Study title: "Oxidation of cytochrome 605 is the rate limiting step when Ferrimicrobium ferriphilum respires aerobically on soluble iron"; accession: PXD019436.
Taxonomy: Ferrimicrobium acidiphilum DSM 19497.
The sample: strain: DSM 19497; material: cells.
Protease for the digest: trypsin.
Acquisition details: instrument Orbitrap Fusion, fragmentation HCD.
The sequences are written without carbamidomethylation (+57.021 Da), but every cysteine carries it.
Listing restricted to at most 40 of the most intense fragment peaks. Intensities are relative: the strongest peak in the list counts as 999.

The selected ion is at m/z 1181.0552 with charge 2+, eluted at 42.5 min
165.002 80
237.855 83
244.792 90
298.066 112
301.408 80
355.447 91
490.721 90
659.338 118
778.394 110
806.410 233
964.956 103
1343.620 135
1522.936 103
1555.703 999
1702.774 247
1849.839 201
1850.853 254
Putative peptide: LPDSVFFPDGSLNYAEEAYAR
Estimated confidence: 60%
Fragment ions:
- y14, 1555.703
- y16 iso1, 1850.853
- y15, 1702.774
- b7, 806.410
- y16, 1849.839
- y12, 1343.620
- b6, 659.338